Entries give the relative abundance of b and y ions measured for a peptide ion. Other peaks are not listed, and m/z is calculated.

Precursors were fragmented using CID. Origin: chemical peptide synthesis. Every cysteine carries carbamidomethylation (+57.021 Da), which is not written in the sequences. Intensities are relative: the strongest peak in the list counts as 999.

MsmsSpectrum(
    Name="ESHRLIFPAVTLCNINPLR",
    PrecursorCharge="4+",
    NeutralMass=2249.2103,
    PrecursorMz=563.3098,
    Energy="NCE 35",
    mzs=np.array([175.119,193.132,208.447,217.082,246.142,250.153,288.203,306.695,312.167,351.194,354.141,363.716,368.709,384.217,385.256,442.243,443.732,455.594,490.769,499.299,500.274,508.938,510.242,526.288,546.952,550.798,575.822,584.647,600.332,612.383,623.326,626.346,633.033,635.850,678.719,682.888,684.377,707.730,726.426,736.410,757.911,762.903,814.453,870.995,876.467,883.478,886.456,933.488,980.531,982.015,1017.575,1038.557,1051.568,1100.588,1251.684,1270.694]),
    intensities=np.array([27,17,1,6,6,31,31,51,10,10,6,42,14,9,336,67,158,72,48,999,401,207,115,113,360,162,329,660,37,154,174,304,9,36,121,298,169,60,203,55,42,208,19,34,105,40,66,49,6,3,3,1,2,2,1,1]),
    annotation=["y_1","y_3++","b_5+++","b_2","b_6+++","y_4++","y_2","y_5++","b_5++","b_9+++","b_3","y_6++","b_6++","b_10+++","y_3","b_7++","y_7++","b_12+++","b_8++","y_4","y_8++","b_13+++","b_4","b_9++","b_14+++","y_9++","b_10++","b_15+++","y_10++","y_5","b_5","b_11++","y_16+++","y_11++","y_17+++","b_12++","y_12++","y_18+++","y_6","b_6","y_13++","b_13++","y_14++","y_15++","b_15++","b_7","y_7","b_16++","b_8","b_17++","y_17++","b_18++","b_9","y_9","b_11","y_11"]
)

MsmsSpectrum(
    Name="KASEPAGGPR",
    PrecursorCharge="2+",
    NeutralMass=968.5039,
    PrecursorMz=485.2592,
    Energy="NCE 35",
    mzs=np.array([175.119,200.139,229.130,257.137,272.172,277.656,287.171,321.166,329.193,342.177,385.693,386.215,398.203,416.214,421.212,457.252,513.267,554.305,584.304,641.325,683.347,698.347,770.379,795.400,841.416]),
    intensities=np.array([18,88,10,3,11,30,12,2,27,7,10,67,147,188,4,55,11,999,48,29,141,18,777,19,796]),
    annotation=["y_1","b_2","y_5++","b_5++","y_2","y_6++","b_3","b_7++","y_3","y_7++","y_8++","y_4","b_9++","b_4","y_9++","y_5","b_5","y_6","b_6","b_7","y_7","b_8","y_8","b_9","y_9"]
)

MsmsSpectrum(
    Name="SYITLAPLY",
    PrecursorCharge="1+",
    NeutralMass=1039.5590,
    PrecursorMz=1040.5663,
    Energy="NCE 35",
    mzs=np.array([295.165,364.187,392.218,463.255,465.234,576.339,578.318,649.356,677.387,746.408,790.471,859.492,953.534]),
    intensities=np.array([6,11,245,217,15,29,80,999,41,116,88,524,8]),
    annotation=["y_2","b_3","y_3","y_4","b_4","y_5","b_5","b_6","y_6","b_7","y_7","b_8","y_8"]
)

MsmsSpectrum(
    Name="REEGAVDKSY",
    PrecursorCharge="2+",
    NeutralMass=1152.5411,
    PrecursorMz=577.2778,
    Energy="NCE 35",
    mzs=np.array([182.081,269.113,272.130,286.151,370.185,379.177,397.208,415.194,443.225,486.741,499.227,512.235,543.252,611.304,642.321,682.341,739.362,757.348,868.405,885.442,997.447]),
    intensities=np.array([71,296,8,11,22,15,193,161,22,922,186,119,250,7,999,7,68,995,41,873,29]),
    annotation=["y_1","y_2","b_5++","b_2","y_7++","b_7++","y_3","b_3","b_8++","b_9++","y_9++","y_4","b_5","y_5","b_6","y_6","y_7","b_7","y_8","b_8","y_9"]
)

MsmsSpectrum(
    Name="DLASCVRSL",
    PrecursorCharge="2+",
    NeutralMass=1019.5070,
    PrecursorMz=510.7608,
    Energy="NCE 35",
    mzs=np.array([219.134,229.118,300.155,317.671,361.187,375.235,387.187,401.697,445.213,453.247,474.303,547.218,634.334,646.286,721.366,792.403,802.388,889.420,905.487]),
    intensities=np.array([181,541,321,33,43,443,323,54,217,67,365,142,373,217,999,974,417,162,2]),
    annotation=["y_2","b_2","b_3","y_5++","y_6++","y_3","b_4","b_7++","b_8++","y_8++","y_4","b_5","y_5","b_6","y_6","y_7","b_7","b_8","y_8"]
)

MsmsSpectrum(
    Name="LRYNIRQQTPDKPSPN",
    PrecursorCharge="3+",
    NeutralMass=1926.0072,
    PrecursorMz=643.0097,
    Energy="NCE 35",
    mzs=np.array([217.132,230.114,270.192,317.146,330.695,377.690,408.746,414.198,428.214,433.256,472.775,492.243,536.804,542.293,547.299,556.273,587.328,634.323,635.854,657.320,660.383,690.865,693.368,747.887,754.373,757.415,805.942,816.484,829.418,849.458,855.421,897.984,907.469,944.542,983.479,1072.601,1111.538,1173.649,1270.702,1385.728]),
    intensities=np.array([1,118,10,15,1,6,42,37,3,3,14,1,30,46,18,16,106,20,2,16,15,6,999,4,50,539,88,10,66,132,26,33,25,1,1,2,3,1,1,3]),
    annotation=["b_3++","y_2","b_2","y_3","b_5++","y_7++","b_6++","y_4","y_8++","b_3","b_7++","y_9++","b_8++","y_5","b_4","y_10++","b_9++","y_11++","b_10++","y_6","b_5","y_12++","b_11++","y_13++","y_7","b_12++","b_13++","b_6","y_14++","b_14++","y_8","b_15++","y_15++","b_7","y_9","b_8","y_10","b_9","b_10","b_11"]
)

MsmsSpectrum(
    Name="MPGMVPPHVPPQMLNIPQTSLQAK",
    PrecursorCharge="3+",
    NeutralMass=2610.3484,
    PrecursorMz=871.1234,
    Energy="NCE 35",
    mzs=np.array([286.122,324.190,346.208,388.219,417.162,424.201,436.745,459.293,473.736,493.287,516.231,522.262,546.325,550.309,613.284,634.818,647.372,672.371,700.338,710.336,736.401,756.880,775.431,784.927,813.901,833.453,847.395,872.484,882.987,946.464,951.517,985.568,1000.043,1033.523,1043.516,1048.570,1077.039,1098.104,1099.611,1133.581,1140.569,1163.624,1192.135,1197.610,1212.695,1233.129,1240.661,1268.628,1343.735,1399.668,1471.794,1512.752,1568.846,1626.795,1665.899,1739.879,1764.968]),
    intensities=np.array([39,8,13,5,30,18,98,21,10,26,165,7,37,4,21,53,91,13,97,9,20,180,45,39,529,999,61,1,21,409,63,104,16,22,15,877,10,210,239,40,8,27,150,56,50,56,123,32,20,23,7,16,12,7,25,33,1]),
    annotation=["b_3","y_6++","y_3","y_7++","b_4","b_8++","y_8++","y_4","b_9++","y_9++","b_5","b_10++","y_5","y_10++","b_6","b_12++","y_6","y_12++","b_13++","b_7","y_13++","b_14++","y_7","y_14++","b_15++","y_15++","b_8","y_8","y_16++","b_9","y_17++","y_9","y_18++","b_19++","b_10","y_19++","b_20++","y_20++","y_10","b_21++","b_11","y_21++","y_22++","b_22++","y_11","b_23++","y_23++","b_12","y_12","b_13","y_13","b_14","y_14","b_15","y_15","b_16","y_16"]
)

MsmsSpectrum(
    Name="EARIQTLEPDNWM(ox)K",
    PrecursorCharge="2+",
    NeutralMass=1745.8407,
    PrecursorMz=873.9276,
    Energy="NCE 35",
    mzs=np.array([294.148,357.188,468.200,470.272,471.256,480.228,524.742,577.296,594.270,598.331,634.318,639.295,699.378,709.297,727.357,800.875,806.350,809.406,812.462,935.393,941.505,1038.558,1048.477,1149.525,1153.585,1267.628,1277.583,1390.667,1453.707,1546.768,1600.742,1617.805]),
    intensities=np.array([34,19,5,9,8,31,7,39,313,71,1,3,48,33,84,75,582,407,271,108,999,16,33,38,507,83,12,28,86,4,39,1]),
    annotation=["y_2","b_3","y_7++","b_4","b_8++","y_3","y_8++","b_10++","y_4","b_5","b_11++","y_10++","b_6","y_5","b_12++","b_13++","y_6","y_13++","b_7","y_7","b_8","b_9","y_8","y_9","b_10","b_11","y_10","y_11","b_12","y_12","b_13","y_13"]
)

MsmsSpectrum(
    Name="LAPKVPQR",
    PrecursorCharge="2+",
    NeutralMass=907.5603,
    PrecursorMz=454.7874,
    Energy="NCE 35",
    mzs=np.array([175.119,185.128,250.153,255.176,282.181,303.178,314.200,362.727,398.245,400.230,410.276,499.299,509.345,606.397,627.394,724.446,734.456,795.484]),
    intensities=np.array([34,90,2,1,2,2,13,999,52,130,5,114,24,1,21,231,12,2]),
    annotation=["y_1","b_2","y_4++","b_5++","b_3","y_2","y_5++","y_6++","y_7++","y_3","b_4","y_4","b_5","b_6","y_5","y_6","b_7","y_7"]
)

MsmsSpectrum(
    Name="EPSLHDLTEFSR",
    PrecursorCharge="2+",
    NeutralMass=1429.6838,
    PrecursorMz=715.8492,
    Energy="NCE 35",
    mzs=np.array([227.103,262.151,314.135,340.156,409.219,427.219,434.214,447.222,502.743,511.743,538.262,559.285,564.278,585.277,602.801,639.310,651.328,679.305,752.394,792.389,867.421,893.436,1004.480,1022.479,1117.564,1169.547,1204.596,1256.579,1301.648]),
    intensities=np.array([18,90,148,61,321,64,10,47,261,38,219,547,112,205,628,356,999,295,448,50,764,257,854,95,65,69,68,48,22]),
    annotation=["b_2","y_2","b_3","b_6++","y_3","b_4","y_7++","b_8++","y_8++","b_9++","y_4","y_9++","b_5","b_10++","y_10++","y_5","y_11++","b_6","y_6","b_7","y_7","b_8","y_8","b_9","y_9","b_10","y_10","b_11","y_11"]
)